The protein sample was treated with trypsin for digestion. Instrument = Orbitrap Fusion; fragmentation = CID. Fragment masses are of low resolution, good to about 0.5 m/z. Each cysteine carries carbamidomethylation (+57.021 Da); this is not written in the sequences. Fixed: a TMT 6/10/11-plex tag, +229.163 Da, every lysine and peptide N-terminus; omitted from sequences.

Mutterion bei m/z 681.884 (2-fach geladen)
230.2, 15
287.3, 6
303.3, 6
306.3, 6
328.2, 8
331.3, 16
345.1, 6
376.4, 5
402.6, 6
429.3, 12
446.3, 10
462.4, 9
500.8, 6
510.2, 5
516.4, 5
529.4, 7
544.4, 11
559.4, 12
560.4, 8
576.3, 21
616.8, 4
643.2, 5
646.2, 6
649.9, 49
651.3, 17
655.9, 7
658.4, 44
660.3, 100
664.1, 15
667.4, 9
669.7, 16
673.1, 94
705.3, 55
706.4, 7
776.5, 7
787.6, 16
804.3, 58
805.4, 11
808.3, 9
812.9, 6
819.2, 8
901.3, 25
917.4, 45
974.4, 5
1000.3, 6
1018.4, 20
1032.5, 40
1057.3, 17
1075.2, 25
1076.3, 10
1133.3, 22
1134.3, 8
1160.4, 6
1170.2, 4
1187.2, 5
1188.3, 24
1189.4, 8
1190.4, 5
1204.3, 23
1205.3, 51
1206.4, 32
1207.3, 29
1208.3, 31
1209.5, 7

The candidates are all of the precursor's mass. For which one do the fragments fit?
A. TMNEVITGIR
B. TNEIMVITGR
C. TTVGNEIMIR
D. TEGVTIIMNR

The answer is A, TMNEVITGIR. How many b and y ions does each candidate match? 17 for A, 6 for B, 5 for C and 6 for D.

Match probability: 0.99
Matched peaks:
303.3: a1+
328.2: y3-NH3+
331.3: b1+
345.1: y3+
429.3: y4-NH3+
446.3: y4+
462.4: b2+
559.4: y5+
576.3: b3+
658.4: y6+
673.1: precursor-H2O++
705.3: b4+
706.4: b4+ iso1
787.6: y7+
804.3: b5+
805.4: b5+ iso1
901.3: y8+
917.4: b6+
1018.4: b7+
1032.5: y9+